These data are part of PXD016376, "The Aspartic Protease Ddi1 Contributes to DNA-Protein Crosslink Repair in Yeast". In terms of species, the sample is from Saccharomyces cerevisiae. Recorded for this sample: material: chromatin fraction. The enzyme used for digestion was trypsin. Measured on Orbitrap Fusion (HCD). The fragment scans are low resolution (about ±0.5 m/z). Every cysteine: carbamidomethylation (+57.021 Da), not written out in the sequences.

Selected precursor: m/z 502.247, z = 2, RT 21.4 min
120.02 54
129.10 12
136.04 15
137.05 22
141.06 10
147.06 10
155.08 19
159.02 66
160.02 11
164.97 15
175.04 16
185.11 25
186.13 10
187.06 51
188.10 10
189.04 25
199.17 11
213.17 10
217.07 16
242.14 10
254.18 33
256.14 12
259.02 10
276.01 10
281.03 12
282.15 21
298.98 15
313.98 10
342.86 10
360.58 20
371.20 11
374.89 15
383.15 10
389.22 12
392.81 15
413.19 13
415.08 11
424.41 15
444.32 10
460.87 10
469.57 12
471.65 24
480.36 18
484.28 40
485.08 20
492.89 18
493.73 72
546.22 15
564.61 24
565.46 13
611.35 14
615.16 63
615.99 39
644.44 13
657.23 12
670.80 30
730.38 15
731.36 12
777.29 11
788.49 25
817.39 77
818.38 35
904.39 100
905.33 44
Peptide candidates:
* VSSDMTEVK[Label:13C(6)15N(2)]: 99%
Mods: a heavy SILAC label on K9
Theoretical neutral mass: 1002.4783 Da
Matched intensity: 42%
Bond coverage: 8 of 8
From protein: U3 small nucleolar RNA-associated protein 10 (UTP10, P42945)
Precursor neutral mass: 1002.479 Da
Order not shown by the fragments: none
Annotated peaks: {"y1": 155.08, "y2": 254.18, "y3": 383.15, "y4": 484.28, "y5": 615.16, "y6": 730.38, "y7": 817.39, "y8": 904.39, "b2": 187.06, "b4": 389.22, "y1-18": 137.05, "b3-18": 256.14, "b4-18": 371.20, "a2": 159.02, "y7+i": 818.38, "y8+i": 905.33}